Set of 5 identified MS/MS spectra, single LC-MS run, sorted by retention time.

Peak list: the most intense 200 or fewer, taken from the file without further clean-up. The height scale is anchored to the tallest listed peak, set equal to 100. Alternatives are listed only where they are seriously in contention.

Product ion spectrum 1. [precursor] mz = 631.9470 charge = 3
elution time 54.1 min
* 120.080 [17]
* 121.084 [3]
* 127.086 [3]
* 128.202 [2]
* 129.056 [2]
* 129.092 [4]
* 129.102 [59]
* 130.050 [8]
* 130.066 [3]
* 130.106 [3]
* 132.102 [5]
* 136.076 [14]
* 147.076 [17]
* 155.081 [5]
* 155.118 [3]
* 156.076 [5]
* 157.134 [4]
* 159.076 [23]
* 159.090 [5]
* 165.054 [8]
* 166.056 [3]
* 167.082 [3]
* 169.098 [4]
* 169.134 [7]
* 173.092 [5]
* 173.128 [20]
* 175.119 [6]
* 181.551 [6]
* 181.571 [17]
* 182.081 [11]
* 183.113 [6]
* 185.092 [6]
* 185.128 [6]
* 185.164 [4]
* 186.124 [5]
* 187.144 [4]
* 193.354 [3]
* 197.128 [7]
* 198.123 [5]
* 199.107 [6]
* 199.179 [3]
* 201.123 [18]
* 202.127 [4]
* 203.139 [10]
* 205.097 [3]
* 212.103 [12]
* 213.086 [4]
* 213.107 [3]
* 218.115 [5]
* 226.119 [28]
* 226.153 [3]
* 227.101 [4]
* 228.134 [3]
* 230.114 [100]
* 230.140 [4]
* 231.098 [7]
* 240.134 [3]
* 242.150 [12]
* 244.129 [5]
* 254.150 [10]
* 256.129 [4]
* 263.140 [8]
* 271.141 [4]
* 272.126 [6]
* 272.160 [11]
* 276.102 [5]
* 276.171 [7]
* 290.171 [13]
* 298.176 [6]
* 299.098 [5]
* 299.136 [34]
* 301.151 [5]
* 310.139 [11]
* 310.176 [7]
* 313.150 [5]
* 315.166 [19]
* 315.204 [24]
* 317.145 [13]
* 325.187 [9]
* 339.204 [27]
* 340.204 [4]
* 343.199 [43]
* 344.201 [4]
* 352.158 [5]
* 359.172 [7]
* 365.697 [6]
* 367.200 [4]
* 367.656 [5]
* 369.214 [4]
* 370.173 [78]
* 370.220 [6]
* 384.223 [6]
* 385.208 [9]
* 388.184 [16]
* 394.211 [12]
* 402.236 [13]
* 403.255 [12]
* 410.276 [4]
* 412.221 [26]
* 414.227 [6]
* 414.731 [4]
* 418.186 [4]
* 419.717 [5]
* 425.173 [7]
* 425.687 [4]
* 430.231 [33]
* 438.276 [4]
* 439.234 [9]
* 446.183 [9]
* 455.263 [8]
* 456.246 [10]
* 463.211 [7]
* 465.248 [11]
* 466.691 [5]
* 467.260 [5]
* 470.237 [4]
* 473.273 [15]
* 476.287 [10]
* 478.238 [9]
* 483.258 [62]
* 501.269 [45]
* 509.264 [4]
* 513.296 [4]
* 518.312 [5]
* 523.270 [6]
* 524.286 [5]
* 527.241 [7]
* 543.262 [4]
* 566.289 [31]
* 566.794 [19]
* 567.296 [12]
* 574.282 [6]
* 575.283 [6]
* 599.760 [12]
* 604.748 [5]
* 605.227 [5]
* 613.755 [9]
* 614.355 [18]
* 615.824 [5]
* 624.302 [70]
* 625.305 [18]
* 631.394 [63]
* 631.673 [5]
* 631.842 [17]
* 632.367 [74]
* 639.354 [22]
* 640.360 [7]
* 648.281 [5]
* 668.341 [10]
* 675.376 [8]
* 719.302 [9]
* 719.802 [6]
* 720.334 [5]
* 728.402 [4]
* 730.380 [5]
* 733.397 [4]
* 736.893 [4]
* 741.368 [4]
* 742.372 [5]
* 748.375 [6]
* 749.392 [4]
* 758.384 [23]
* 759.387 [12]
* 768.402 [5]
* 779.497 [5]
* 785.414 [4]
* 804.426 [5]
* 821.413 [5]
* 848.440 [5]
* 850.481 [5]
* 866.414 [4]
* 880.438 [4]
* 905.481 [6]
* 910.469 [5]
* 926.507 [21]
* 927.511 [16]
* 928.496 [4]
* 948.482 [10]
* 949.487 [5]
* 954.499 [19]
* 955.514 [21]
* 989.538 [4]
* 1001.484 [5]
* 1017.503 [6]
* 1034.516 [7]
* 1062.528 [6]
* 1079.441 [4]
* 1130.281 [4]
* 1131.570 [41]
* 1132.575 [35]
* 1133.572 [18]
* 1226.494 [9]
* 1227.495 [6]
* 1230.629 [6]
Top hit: RC(cam)EKC(cam)DTEFPNFKY
Confidence in the match: very likely
Cleavages seen: 10 of 13
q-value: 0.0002
Stretches of unproven order: R1-C2, T7-E8, P10-N11
Interpreted peaks: 120.080 = imm. F, 121.084 = imm. F iso1, 136.076 = imm. Y, 147.076 = y2-NH3++, 159.076 = b2++, 182.081 = y1, 299.136 = b2-H2O, 310.176 = y2, 317.145 = b2, 367.656 = b5++, 418.186 = a3, 425.173 = b6++, 439.234 = y3-H2O, 446.183 = b3, 466.691 = b7-H2O++, 574.282 = b4, 604.748 = b9-H2O++, 605.227 = b9-NH3++, 613.755 = b9++, 668.341 = y5, 719.302 = b11++, 719.802 = b11++ iso1, 1079.441 = b8, 1226.494 = b9, 1227.495 = b9 iso1

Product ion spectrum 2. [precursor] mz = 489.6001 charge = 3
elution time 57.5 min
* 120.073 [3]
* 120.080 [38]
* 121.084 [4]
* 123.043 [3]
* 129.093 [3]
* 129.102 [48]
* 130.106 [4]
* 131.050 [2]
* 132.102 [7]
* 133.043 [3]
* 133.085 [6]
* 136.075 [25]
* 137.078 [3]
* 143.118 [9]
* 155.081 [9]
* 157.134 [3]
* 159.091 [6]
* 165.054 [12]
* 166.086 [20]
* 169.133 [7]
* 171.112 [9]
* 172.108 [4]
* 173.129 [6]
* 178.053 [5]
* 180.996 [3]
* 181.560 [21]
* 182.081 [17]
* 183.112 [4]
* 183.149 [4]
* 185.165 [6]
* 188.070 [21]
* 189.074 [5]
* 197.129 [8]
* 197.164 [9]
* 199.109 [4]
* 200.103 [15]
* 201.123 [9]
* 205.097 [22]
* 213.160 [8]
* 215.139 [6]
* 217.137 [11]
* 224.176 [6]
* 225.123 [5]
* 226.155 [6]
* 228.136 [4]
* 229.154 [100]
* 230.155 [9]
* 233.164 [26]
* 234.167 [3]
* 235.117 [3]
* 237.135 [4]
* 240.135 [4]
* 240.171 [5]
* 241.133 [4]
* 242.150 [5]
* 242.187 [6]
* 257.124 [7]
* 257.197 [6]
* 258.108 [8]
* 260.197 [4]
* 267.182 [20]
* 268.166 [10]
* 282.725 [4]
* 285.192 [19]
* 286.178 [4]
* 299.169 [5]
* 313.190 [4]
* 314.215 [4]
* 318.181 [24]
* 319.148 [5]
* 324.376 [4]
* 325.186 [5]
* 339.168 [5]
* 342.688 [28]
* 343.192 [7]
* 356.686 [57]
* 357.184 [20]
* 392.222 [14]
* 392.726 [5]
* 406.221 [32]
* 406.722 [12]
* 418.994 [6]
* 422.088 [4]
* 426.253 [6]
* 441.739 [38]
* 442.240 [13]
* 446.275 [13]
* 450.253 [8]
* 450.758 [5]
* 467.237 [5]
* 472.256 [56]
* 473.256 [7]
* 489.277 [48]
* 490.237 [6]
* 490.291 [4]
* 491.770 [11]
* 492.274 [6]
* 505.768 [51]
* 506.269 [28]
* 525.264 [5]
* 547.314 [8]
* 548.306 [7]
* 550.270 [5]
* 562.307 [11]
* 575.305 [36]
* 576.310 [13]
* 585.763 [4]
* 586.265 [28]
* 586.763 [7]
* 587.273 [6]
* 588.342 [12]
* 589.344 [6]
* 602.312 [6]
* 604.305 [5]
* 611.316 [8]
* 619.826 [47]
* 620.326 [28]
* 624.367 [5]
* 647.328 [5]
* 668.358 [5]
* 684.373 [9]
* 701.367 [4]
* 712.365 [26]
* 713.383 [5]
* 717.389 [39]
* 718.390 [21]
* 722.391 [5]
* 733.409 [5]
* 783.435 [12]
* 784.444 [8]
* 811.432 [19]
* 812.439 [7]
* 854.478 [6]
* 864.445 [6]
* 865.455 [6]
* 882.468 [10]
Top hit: (pyro)-QIRGHHVAQLDPL
Confidence in the match: near certain
Cleavages seen: 9 of 12
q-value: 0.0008
Stretches of unproven order: Q1-I2, R3-H5
Interpreted peaks: 132.102 = y1, 197.129 = a2, 225.123 = b2, 229.154 = y2, 230.155 = y2 iso1, 299.169 = int VAQ, 313.190 = int AQL, 356.686 = b6++, 357.184 = b6++ iso1, 406.221 = b7++, 406.722 = b7++ iso1, 441.739 = b8++, 442.240 = b8++ iso1, 505.768 = b9++, 506.269 = b9++ iso1, 547.314 = a5, 562.307 = b10++, 575.305 = b5, 576.310 = b5 iso1, 611.316 = b11-NH3++, 619.826 = b11++, 620.326 = b11++ iso1, 684.373 = a6, 712.365 = b6, 783.435 = a7, 784.444 = a7 iso1, 811.432 = b7, 812.439 = b7 iso1, 854.478 = a8, 882.468 = b8

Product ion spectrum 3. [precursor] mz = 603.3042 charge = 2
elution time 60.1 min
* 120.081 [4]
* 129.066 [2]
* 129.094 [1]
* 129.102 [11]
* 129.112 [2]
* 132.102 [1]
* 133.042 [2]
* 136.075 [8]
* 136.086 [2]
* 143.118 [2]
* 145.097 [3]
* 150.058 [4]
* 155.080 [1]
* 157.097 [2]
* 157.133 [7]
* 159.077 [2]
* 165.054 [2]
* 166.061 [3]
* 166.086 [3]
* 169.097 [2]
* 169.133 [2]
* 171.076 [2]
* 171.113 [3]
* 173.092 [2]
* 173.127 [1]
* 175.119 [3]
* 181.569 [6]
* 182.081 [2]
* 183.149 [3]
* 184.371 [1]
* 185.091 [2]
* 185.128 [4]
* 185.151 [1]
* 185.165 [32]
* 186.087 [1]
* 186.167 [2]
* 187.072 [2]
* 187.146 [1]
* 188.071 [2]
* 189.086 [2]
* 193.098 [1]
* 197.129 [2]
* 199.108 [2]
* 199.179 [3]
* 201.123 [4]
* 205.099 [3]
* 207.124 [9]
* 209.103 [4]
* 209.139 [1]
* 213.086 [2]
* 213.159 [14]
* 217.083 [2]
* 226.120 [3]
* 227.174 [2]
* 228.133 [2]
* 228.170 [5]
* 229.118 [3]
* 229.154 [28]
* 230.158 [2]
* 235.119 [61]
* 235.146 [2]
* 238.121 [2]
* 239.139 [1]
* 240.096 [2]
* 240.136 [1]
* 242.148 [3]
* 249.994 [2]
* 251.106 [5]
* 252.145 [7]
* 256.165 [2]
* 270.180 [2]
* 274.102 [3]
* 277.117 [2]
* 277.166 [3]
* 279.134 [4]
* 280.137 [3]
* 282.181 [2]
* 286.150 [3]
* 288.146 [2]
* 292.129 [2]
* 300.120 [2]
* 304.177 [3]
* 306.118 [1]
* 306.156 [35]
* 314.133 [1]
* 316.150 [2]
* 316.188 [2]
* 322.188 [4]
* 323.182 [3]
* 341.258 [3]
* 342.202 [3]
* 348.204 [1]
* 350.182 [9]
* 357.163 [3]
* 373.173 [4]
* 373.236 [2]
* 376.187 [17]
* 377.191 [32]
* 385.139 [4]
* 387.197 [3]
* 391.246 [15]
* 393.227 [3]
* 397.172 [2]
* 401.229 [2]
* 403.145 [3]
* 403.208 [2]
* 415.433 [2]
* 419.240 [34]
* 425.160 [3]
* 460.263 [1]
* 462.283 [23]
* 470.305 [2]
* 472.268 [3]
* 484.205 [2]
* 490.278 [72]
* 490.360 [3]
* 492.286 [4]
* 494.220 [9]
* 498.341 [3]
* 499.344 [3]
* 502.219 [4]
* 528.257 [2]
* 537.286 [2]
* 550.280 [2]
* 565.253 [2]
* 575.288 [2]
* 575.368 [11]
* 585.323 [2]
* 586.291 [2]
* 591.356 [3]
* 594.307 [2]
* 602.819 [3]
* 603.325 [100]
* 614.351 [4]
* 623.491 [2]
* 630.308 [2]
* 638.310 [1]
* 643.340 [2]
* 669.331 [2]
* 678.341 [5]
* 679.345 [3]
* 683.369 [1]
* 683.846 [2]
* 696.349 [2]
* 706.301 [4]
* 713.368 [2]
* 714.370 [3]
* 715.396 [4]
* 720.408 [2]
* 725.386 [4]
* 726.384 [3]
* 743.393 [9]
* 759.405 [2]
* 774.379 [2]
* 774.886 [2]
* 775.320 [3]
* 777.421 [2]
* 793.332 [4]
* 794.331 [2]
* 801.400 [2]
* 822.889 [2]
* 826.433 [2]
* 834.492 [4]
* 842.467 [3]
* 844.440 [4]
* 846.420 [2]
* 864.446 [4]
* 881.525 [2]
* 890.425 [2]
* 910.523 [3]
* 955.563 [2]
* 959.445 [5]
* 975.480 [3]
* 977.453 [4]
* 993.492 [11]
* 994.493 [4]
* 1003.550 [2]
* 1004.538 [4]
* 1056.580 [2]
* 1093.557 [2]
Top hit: AIPHMQPDSPL
Confidence in the match: very likely
Cleavages seen: 8 of 10
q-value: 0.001
Stretches of unproven order: A1-I2, P7-D8
Interpreted peaks: 132.102 = y1, 157.133 = a2, 185.128 = b2, 229.154 = y2, 230.158 = y2 iso1, 282.181 = b3, 316.188 = y3, 391.246 = a4, 401.229 = b4-H2O, 419.240 = b4, 550.280 = b5, 638.310 = y6-H2O, 678.341 = b6, 679.345 = b6 iso1, 890.425 = b8, 959.445 = b9-H2O, 977.453 = b9

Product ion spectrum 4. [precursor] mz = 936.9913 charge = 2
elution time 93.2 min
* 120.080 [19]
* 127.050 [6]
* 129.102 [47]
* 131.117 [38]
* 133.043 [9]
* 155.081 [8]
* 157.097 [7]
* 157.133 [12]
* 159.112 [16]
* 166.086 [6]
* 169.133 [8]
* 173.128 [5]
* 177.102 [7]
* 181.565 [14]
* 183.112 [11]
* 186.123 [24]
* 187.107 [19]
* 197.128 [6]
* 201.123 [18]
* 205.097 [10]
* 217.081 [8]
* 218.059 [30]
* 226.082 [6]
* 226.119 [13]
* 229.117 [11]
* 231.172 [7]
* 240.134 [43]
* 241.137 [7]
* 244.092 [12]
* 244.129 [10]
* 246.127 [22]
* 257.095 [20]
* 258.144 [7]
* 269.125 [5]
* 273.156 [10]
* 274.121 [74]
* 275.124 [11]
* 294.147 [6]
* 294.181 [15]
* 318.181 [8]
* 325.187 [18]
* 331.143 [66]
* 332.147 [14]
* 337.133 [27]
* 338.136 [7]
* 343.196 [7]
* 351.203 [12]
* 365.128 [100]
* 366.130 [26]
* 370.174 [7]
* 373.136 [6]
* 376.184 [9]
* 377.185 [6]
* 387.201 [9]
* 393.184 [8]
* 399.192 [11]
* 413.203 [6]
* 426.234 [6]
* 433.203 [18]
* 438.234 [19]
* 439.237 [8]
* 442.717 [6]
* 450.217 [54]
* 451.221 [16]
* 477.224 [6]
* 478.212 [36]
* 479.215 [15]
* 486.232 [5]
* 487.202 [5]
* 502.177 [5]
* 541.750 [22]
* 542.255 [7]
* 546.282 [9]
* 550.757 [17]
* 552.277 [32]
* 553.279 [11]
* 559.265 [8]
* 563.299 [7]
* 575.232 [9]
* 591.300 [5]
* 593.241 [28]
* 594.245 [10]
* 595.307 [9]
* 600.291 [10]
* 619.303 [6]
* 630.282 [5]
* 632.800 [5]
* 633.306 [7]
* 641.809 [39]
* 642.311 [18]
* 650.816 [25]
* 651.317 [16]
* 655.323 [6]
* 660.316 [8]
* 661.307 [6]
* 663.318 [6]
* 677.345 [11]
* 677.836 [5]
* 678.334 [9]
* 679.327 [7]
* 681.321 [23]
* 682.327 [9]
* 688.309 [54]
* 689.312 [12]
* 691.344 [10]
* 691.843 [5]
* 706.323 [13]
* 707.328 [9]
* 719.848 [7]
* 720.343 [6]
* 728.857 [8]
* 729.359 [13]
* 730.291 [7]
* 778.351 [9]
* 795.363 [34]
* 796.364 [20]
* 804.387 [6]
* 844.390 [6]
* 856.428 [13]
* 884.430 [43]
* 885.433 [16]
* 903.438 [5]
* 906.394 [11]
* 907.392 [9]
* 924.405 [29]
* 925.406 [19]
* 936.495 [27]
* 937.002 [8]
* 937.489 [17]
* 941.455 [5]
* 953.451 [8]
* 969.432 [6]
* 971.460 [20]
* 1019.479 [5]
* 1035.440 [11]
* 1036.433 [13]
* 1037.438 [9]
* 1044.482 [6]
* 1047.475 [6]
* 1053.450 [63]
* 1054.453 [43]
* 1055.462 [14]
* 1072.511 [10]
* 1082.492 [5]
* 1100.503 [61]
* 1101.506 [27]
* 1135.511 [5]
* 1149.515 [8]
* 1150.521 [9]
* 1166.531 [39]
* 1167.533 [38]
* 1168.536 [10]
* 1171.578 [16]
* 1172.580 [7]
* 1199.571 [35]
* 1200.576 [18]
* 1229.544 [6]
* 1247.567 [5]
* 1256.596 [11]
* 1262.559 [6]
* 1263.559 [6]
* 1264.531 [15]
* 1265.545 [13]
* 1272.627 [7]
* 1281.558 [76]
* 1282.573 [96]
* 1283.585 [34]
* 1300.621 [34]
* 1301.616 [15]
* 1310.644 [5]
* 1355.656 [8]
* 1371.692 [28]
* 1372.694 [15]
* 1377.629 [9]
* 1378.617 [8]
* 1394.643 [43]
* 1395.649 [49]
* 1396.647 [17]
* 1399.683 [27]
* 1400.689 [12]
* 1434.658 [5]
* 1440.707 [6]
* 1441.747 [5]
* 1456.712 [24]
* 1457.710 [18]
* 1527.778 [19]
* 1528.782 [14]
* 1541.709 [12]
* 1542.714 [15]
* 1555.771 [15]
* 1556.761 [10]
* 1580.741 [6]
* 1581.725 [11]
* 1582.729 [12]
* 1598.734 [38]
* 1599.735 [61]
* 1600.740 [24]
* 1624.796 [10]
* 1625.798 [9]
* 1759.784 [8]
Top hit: MRAAEEPVSEVTVGVSVL
Confidence in the match: near certain
Cleavages seen: 11 of 17
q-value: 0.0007
Stretches of unproven order: M1-E5, P7-V8, V17-L18
Interpreted peaks: 226.119 = int GVS-H2O, 231.172 = y2, 240.134 = int TVG-H2O, 241.137 = int TVG-H2O iso1, 244.129 = int GVS, 258.144 = int TVG, 343.196 = int VGVS, 413.203 = int EPVS, 486.232 = b9++, 541.750 = b10-H2O++, 542.255 = b10-H2O++ iso1, 550.757 = b10++, 559.265 = b5, 600.291 = b11++, 641.809 = b12-H2O++, 642.311 = b12-H2O++ iso1, 650.816 = b12++, 651.317 = b12++ iso1, 660.316 = a6, 688.309 = b6, 689.312 = b6 iso1, 691.344 = b13-H2O++, 691.843 = b13-H2O++ iso1, 719.848 = b14-H2O++, 720.343 = b14-H2O++ iso1, 728.857 = b14++, 729.359 = b14++ iso1, 856.428 = a8, 884.430 = b8, 885.433 = b8 iso1, 953.451 = b9-H2O, 971.460 = b9, 1072.511 = a10, 1082.492 = b10-H2O, 1100.503 = b10, 1101.506 = b10 iso1, 1171.578 = a11, 1172.580 = a11 iso1, 1199.571 = b11, 1200.576 = b11 iso1, 1272.627 = a12, 1300.621 = b12, 1301.616 = b12 iso1, 1371.692 = a13, 1372.694 = a13 iso1, 1399.683 = b13, 1400.689 = b13 iso1, 1456.712 = b14, 1457.710 = b14 iso1, 1527.778 = a15, 1528.782 = a15 iso1, 1555.771 = b15, 1624.796 = b16-H2O, 1625.798 = b16-H2O iso1

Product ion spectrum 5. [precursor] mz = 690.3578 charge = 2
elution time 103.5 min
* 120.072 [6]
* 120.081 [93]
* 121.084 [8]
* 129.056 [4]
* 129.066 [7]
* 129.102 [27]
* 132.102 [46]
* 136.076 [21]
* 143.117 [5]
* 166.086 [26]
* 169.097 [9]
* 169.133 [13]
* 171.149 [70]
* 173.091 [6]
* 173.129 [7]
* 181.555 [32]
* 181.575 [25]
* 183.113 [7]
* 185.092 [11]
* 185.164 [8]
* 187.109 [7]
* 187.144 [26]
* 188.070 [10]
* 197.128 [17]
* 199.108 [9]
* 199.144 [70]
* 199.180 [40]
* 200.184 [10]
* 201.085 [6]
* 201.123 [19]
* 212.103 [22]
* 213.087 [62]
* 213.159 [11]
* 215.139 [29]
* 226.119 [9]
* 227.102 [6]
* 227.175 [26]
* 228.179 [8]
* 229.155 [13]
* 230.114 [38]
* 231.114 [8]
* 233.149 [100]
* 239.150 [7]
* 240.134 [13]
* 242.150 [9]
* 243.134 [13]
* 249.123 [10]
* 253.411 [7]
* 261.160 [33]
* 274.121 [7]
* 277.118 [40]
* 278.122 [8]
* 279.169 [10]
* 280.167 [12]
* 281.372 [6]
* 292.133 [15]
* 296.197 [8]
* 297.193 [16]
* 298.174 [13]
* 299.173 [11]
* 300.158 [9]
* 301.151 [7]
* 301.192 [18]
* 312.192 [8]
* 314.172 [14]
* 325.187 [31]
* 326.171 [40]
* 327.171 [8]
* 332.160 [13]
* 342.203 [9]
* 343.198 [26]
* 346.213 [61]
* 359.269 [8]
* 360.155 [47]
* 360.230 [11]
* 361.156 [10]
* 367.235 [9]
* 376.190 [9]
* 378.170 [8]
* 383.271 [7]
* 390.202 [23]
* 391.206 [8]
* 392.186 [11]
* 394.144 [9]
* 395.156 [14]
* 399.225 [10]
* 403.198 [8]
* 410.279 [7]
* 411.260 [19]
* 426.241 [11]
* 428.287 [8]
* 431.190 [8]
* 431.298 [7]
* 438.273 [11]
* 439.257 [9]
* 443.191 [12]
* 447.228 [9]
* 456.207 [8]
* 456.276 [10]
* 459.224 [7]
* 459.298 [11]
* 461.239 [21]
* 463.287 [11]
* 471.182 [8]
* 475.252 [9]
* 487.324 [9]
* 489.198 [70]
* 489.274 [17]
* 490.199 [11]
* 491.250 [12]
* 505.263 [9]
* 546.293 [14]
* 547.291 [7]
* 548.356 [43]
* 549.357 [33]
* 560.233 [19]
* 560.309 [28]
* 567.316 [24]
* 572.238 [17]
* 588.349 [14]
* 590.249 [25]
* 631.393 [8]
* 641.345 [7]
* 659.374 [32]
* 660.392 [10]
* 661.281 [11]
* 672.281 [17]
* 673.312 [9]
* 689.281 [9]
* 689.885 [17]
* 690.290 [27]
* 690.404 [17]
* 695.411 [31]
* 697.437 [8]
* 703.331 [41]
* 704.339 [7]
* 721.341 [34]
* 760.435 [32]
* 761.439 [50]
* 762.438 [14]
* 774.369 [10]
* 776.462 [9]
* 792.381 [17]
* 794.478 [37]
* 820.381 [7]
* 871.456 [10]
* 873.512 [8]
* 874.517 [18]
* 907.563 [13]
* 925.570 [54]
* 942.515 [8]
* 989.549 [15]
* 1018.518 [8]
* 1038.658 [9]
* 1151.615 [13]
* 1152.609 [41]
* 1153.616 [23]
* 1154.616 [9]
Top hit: VVFIEAPDFETL
Confidence in the match: near certain
Cleavages seen: 9 of 11
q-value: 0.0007
Stretches of unproven order: P7-D8
Interpreted peaks: 120.081 = imm. F, 121.084 = imm. F iso1, 132.102 = y1, 171.149 = a2, 199.144 = b2, 215.139 = y2-H2O, 233.149 = y2, 314.172 = int IEA, 346.213 = b3, 360.155 = int PDF, 360.230 = int VFI, 361.156 = int PDF iso1, 390.202 = int FIE, 391.206 = int FIE iso1, 431.190 = int APDF, 431.298 = a4, 459.298 = b4, 461.239 = int FIEA, 489.198 = int PDFE, 489.274 = int VFIE, 490.199 = int PDFE iso1, 491.250 = y4-H2O, 590.249 = int PDFET, 659.374 = b6, 703.331 = y6-H2O, 704.339 = y6-H2O iso1, 721.341 = y6, 774.369 = y7-H2O, 792.381 = y7, 871.456 = b8, 1018.518 = b9

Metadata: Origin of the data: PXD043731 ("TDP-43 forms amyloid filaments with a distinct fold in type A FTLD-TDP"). Species of origin: Homo sapiens. Digestion enzyme: chymotrypsin. Acquired on Orbitrap Eclipse with HCD.